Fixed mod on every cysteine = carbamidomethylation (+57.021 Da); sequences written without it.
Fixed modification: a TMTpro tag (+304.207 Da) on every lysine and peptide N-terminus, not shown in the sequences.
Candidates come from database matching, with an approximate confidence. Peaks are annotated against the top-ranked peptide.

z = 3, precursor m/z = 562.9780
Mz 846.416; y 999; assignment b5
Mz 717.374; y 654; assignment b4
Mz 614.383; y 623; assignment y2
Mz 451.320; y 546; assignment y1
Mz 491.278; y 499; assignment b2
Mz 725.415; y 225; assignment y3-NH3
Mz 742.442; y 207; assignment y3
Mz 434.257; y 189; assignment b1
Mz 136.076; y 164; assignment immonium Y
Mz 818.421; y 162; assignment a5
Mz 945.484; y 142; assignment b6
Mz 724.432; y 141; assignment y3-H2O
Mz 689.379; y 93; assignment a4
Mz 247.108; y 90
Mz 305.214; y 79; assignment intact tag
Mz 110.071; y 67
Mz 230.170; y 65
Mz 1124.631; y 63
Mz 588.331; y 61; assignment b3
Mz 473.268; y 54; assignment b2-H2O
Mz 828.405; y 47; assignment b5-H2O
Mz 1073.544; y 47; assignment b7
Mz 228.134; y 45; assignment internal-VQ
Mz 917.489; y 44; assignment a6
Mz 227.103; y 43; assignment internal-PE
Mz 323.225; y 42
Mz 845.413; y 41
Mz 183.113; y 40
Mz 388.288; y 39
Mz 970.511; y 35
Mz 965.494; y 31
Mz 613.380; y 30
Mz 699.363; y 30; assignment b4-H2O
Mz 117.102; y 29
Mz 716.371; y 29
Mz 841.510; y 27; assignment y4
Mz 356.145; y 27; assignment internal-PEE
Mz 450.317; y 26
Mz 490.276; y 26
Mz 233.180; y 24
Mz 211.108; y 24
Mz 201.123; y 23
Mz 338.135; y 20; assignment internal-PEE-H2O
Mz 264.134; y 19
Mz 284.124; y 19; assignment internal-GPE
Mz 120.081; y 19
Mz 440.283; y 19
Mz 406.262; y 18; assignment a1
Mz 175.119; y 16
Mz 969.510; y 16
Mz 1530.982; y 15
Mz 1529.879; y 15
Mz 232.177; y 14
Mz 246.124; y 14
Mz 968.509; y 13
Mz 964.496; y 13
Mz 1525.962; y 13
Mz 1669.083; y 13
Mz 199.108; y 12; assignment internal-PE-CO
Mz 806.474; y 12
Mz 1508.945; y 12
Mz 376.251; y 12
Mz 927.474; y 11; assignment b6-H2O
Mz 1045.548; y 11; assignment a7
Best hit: EGPEEVQYK
Confidence in the match: 99%
Modifications: only the fixed ones | Calculated monoisotopic mass: 1685.9121 Da | Precursor error: +0.0 ppm | Bond coverage: 8 of 8 | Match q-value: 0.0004 | Residues whose order the peaks leave open: none

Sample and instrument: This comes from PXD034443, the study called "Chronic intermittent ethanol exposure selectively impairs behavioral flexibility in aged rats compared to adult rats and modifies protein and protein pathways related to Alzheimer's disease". The specimen is from Rattus norvegicus. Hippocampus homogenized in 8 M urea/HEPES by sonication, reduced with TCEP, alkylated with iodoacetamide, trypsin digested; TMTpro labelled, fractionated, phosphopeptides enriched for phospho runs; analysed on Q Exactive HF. Experimental condition: material: hippocampus; time: young adult (8 weeks old at start); tmt mix: ethanol gavage and water gavage rats; fraction: 13. Proteins were cut into peptides with trypsin. Measured on Q Exactive HF.